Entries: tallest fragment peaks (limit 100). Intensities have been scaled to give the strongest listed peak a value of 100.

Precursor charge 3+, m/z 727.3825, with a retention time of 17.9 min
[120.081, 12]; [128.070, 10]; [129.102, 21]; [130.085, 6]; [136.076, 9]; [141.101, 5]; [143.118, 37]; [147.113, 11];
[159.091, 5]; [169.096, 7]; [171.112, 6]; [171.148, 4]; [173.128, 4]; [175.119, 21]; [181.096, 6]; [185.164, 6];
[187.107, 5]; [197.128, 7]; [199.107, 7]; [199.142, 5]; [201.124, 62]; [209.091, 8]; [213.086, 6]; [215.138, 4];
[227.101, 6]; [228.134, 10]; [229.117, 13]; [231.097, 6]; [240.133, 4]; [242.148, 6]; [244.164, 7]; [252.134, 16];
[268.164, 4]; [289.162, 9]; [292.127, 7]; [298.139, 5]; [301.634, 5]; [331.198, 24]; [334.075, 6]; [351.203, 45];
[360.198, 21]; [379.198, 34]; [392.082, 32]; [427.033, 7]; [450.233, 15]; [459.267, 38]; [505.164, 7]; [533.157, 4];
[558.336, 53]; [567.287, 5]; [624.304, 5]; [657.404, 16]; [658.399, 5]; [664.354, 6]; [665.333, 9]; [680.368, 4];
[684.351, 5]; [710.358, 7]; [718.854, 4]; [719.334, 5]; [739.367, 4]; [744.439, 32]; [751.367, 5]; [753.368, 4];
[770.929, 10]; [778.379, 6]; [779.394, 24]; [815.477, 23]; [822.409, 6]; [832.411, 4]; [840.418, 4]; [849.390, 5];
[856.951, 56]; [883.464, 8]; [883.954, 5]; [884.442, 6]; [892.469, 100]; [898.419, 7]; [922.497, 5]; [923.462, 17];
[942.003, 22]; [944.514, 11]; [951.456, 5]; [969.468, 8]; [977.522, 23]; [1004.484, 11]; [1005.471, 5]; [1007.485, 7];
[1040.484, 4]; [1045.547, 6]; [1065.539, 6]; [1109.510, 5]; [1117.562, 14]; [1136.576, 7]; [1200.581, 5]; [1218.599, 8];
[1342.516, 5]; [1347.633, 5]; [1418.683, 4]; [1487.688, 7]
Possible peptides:
1. EPAVAGDRPELTEASVVVAGGR, 0.99
Modified residues: none | Molecular formula: C92H154N28O33 | Share of listed intensity explained: 56% | Measured neutral mass: 2179.126 Da
Assignments:
int PA-CO 141.101
int AV-CO 143.118
int PA 169.096
int AV 171.112
int VV-CO 171.148
y1 175.119
int SV 187.107
int LT-H2O 197.128
a2 199.107
int VV 199.142
b2-H2O 209.091
int TE-H2O 213.086
int LT 215.138
b2 227.101
int VAG 228.134
int TE 231.097
int AVA 242.148
int PAV 268.164
y3 289.162
b3 298.139
y4 360.198
b4-H2O 379.198
b5-H2O 450.233
y5 459.267
y6 558.336
y7 657.404
b14^2 718.854
y8 744.439
b15-H2O^2 753.368
y15^2 770.929
b8-H2O 778.379
y9 815.477
y17^2 856.951
y18-H2O^2 883.464
y18-NH3^2 883.954
y18^2 892.469
y19^2 942.003
y10 944.514
y20^2 977.522
b10-H2O 1004.484
b10-NH3 1005.471
b11-H2O 1117.562
b14-H2O 1418.683

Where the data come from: Digestion enzyme: trypsin. The instrument in this experiment was Q Exactive HF; ions were fragmented by HCD.